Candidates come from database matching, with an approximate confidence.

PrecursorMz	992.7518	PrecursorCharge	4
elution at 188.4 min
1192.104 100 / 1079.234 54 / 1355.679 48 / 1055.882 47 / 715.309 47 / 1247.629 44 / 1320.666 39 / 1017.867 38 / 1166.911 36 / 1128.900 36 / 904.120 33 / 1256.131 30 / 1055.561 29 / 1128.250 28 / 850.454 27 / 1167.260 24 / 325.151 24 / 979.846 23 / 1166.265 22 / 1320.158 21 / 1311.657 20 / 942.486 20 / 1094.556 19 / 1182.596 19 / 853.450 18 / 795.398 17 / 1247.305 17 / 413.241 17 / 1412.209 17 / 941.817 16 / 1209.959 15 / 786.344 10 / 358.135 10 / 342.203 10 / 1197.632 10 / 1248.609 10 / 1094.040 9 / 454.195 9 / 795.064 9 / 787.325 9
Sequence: EVNENFAIDLIAQQPVNEVEHRIIAC(+57.02)DGGGGALGHPK
ID confidence: 90%
Theoretical neutral mass: 3966.9646 Da
Bond coverage: 12 of 36
Protein: NADH dehydrogenase [ubiquinone] iron-sulfur protein 6, mitochondrial (Ndufs6, P52503)
Organism: Mus musculus
Residues whose order the peaks leave open: E1-V2, N3-E4, I8-L10, P15-V16, N17-D27, G28-K37
Fragment assignments: 850.454 [y10]; 1094.040 [y21^2+]; 1192.104 [y23^2+]; 795.064 [y23^3+]; 1256.131 [y24^2+]; 1320.158 [y25^2+]; 1355.679 [y26^2+]; 904.120 [y26^3+]; 1412.209 [y27^2+]; 941.817 [y27^3+]; 1055.561 [y30^3+]; 1079.234 [y31^3+]; 1128.250 [y32^3+]; 1166.265 [y33^3+]; 1247.305 [y35^3+]; 1247.629 [y24-NH3^2+]; 325.151 [b3-H2O]; 454.195 [b4-H2O]; 715.309 [b6-H2O]; 786.344 [b7-H2O]; 787.325 [b7-NH3]; 1311.657 [b12-H2O]; 342.203 [int(IDL)]; 358.135 [int(NEN)]; 413.241 [int(AIDL)]; 795.398 [y23^3+ 13C]; 1320.666 [y25^2+ 13C]

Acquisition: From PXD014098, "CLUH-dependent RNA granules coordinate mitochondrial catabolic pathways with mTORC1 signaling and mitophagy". Sample species: Mus musculus. Sample details: material: primary hepatocytes; genotype: liver-specific Cluh knockout. The peptides result from digestion with trypsin. Fragmentation was carried out by HCD, with Q Exactive as the instrument.